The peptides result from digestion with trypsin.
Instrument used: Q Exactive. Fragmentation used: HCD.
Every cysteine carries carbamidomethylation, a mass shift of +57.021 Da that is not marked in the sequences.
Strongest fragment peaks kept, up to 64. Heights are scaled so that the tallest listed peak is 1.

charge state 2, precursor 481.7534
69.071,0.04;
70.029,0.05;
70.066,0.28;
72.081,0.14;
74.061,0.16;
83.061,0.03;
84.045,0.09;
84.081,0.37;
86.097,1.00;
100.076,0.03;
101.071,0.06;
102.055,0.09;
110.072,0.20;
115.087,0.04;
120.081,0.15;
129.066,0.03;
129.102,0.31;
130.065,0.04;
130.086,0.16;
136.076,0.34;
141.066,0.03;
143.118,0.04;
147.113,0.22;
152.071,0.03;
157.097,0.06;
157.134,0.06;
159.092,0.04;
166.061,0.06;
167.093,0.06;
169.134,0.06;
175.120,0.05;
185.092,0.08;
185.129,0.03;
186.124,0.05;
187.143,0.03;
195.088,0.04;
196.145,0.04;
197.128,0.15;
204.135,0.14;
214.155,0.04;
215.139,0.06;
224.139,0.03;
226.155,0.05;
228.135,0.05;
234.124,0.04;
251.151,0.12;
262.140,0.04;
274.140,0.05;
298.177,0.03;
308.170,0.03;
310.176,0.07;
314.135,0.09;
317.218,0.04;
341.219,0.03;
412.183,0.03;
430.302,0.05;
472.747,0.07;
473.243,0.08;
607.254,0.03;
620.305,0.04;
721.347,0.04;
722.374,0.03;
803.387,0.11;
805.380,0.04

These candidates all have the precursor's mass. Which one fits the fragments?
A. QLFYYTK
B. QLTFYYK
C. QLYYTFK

Option B, QLTFYYK.

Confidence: 0.99
Labelled peaks: 147.113 is y1; 310.176 is y2; 473.243 is y3; 620.305 is y4; 721.347 is y5; 129.102 is y1-H2O; 130.086 is y1-NH3; 224.139 is b2-H2O; 101.071 is a1; 214.155 is a2; 472.747 is prec-H2O++; 74.061 is immonium T; 84.045 is immonium Q-NH3; 84.081 is immonium K-NH3; 86.097 is immonium L/I; 120.081 is immonium F; 136.076 is immonium Y